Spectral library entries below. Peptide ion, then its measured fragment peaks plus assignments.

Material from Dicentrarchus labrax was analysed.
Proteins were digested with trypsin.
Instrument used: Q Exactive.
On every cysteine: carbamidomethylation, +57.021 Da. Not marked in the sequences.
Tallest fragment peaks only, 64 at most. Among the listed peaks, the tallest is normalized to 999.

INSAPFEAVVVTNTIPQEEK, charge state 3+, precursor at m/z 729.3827
175.119 64
183.113 53
185.165 72
211.108 40 b2-NH3
213.159 46
216.098 70 int. TN
217.133 72 int. PF-CO
226.118 97 int. PQ
228.134 130 b2
245.128 74 int. PF
258.108 78 int. QE
258.145 43 y2-H2O
297.156 125 b3-H2O
299.134 54
315.166 65 b3
341.182 40
341.218 53
355.161 135 int. PQE
368.193 59 b4-H2O
371.192 80
374.171 127 int. PFE
387.187 63 y3-H2O
405.198 53 y3
416.210 41
445.208 192 int. APFE
470.261 51
484.204 106 int. PQEE
513.351 130
516.280 41
544.277 125 int. PFEAV
583.345 42
585.266 50
612.298 52 y5-H2O
615.329 47
624.366 39
630.309 999 y5
635.351 277
643.345 84 int. PFEAVV
680.906 37
684.335 43
743.392 99 y6
759.365 37 b7
764.393 213
772.966 48
813.375 64 b8-NH3
830.403 71 b8
830.480 83
844.439 75 y7
877.478 285
905.461 41
912.446 38 b9-NH3
929.470 66 b9
954.485 53
958.483 104 y8
990.561 178
1042.504 47 y9-NH3
1052.549 47
1053.554 58
1059.532 136 y9
1119.604 183
1158.603 75 y10
1240.648 38 y11-NH3
1247.666 98
1257.668 47 y11
Confidence: firm, 99%